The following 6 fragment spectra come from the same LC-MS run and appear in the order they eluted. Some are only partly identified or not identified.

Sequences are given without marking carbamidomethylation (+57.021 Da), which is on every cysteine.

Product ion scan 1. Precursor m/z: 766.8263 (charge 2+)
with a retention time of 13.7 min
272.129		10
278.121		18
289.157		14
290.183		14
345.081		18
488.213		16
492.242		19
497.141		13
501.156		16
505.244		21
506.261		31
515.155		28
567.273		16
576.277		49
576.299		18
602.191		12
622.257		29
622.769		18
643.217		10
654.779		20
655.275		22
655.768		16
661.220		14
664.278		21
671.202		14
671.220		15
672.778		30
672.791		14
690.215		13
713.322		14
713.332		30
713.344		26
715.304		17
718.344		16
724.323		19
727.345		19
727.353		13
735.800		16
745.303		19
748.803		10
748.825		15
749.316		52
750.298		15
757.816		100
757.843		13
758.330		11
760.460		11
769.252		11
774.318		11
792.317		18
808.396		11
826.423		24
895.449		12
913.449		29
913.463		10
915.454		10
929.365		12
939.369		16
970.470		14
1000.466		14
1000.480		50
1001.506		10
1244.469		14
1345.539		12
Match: STTY[+79.9663]SSLHASENR - confident
Chemical formula: C59H94N19O27P | Precursor neutral mass: 1531.638 Da
Matched peaks: b3-18 (272.129), y2 (289.157), y4-17 (488.213), y4 (505.244), b4-18 (515.155), y5 (576.277), b5-18 (602.191), y10^2 (622.257), y11-17^2 (664.278), y11^2 (672.778), y6 (713.332), precursor-18^2 (757.816), y7-18 (808.396), y7 (826.423), y8-18 (895.449), y8 (913.449), b8-18 (939.369), y9 (1000.480), b11 (1244.469)

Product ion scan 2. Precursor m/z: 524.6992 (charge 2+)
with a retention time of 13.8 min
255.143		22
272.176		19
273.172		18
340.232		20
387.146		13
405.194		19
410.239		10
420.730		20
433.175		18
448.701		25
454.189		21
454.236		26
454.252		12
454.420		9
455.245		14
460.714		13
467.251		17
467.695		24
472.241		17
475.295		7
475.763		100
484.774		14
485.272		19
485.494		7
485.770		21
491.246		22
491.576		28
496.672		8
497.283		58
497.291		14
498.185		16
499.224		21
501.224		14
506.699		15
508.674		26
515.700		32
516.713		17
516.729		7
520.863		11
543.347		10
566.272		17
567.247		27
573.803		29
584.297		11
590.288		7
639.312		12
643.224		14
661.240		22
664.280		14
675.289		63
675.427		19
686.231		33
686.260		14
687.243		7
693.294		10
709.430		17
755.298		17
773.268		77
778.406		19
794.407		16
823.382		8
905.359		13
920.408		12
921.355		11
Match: QFSSCS[+79.9663]PR - probable
Chemical formula: C39H62N13O17PS | Precursor neutral mass: 1047.384 Da
Matched peaks: y2-17 (255.143), y2 (272.176), b4-17 (433.175), y4-98 (501.224), precursor-18^2 (515.700), y6-98 (675.289), y5 (686.231), y6 (773.268)

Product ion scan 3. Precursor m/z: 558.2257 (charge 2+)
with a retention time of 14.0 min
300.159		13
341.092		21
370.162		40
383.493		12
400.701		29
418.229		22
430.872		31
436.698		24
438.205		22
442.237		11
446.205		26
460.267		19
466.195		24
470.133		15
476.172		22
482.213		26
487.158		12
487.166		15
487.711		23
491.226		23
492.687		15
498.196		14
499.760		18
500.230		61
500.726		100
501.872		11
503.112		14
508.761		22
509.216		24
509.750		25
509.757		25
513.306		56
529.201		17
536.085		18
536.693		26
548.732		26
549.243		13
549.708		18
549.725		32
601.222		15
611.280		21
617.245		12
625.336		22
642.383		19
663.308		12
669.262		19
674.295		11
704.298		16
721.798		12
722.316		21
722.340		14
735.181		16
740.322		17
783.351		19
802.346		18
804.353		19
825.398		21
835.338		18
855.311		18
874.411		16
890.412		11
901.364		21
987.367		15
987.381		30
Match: QSCELSPS[+79.9663]K - possible / QSCELS[+79.9663]PSK - possible
The peaks do not settle the modification site.
Precursor neutral mass: 1114.437 Da
Matched peaks, assuming the first: b4-18 (487.158), y4 (498.196), y5-98 (513.306), precursor-17^2 (549.708), y5 (611.280), y6-18 (722.316), y6 (740.322), b7 (802.346), y8 (987.381)

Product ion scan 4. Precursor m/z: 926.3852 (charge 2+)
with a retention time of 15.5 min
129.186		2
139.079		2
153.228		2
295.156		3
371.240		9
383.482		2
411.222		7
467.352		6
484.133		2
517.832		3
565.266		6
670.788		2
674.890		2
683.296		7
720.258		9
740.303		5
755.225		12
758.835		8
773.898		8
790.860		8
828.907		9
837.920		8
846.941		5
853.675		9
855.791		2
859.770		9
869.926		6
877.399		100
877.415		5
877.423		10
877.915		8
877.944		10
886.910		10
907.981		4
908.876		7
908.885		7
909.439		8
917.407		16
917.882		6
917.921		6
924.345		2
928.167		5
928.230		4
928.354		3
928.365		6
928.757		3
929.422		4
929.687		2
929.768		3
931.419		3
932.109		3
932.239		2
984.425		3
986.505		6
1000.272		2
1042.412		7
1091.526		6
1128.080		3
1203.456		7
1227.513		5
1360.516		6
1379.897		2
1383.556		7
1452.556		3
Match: S[+79.9663]SARLSQSSQDSS[+79.9663]PVR - possible / SS[+79.9663]ARLSQSSQDSS[+79.9663]PVR - unlikely / SSARLS[+79.9663]QSSQDSS[+79.9663]PVR - unlikely
The peaks do not settle the modification site.
Precursor neutral mass: 1850.756 Da
Matched peaks, assuming the first: y3 (371.240), b11-98^2 (565.266), y6 (740.303), y14-17^2 (790.860), precursor-98^2 (877.399), precursor-17^2 (917.882), b9 (984.425), y9 (1042.412), b11 (1227.513), b13-98 (1383.556)

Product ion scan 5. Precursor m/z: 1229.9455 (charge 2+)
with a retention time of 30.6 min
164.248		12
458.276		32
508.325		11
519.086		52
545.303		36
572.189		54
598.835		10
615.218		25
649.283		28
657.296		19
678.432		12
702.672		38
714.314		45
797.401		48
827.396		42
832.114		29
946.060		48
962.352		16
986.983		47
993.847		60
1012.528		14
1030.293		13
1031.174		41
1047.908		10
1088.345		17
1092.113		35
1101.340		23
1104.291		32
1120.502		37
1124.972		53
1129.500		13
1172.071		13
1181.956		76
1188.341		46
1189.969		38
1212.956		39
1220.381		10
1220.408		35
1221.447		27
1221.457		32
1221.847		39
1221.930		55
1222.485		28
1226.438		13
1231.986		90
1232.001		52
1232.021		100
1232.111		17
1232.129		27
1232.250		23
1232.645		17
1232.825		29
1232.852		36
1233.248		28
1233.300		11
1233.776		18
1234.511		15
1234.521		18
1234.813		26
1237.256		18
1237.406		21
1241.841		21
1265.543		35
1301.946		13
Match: FYCDY[+79.9663]CDTY[+79.9663]LTHDSPSVR - possible / FY[+79.9663]CDYCDTY[+79.9663]LTHDSPSVR - unlikely
The peaks do not settle the modification site.
Precursor neutral mass: 2457.876 Da
Matched peaks, assuming the first: y4 (458.276), y5 (545.303), y7 (797.401), b7 (1104.291), precursor-17^2 (1221.447)

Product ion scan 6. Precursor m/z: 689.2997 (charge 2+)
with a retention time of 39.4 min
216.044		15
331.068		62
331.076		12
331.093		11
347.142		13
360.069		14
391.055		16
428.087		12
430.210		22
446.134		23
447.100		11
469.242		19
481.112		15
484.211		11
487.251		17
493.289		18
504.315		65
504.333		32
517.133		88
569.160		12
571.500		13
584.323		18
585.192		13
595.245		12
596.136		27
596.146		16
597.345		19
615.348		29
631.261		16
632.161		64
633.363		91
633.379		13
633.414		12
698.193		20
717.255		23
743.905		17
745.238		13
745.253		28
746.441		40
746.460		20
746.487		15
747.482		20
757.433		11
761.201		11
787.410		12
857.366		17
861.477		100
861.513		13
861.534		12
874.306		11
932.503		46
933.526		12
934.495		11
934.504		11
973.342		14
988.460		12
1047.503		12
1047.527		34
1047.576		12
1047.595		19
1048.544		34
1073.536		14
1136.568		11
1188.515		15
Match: Y[+79.9663]SDADIEPFLK - probable
Chemical formula: C60H89N12O23P | Precursor neutral mass: 1376.585 Da
Matched peaks: a1 (216.044), b2 (331.068), b3-18 (428.087), internal-IEPF (487.251), y4 (504.315), b4 (517.133), y5-18 (615.348), b5 (632.161), y5 (633.363), b6 (745.238), y6 (746.441), y7 (861.477), y8 (932.503), y9 (1047.527)

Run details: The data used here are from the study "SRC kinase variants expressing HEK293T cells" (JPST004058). The sample was obtained from Homo sapiens. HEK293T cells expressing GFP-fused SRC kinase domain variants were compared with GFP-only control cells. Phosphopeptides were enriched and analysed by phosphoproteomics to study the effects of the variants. Sample details: strain: HEK293T; material: cell lysate; extract: TiO2 phosphopeptide enrichment. The digest was prepared with trypsin.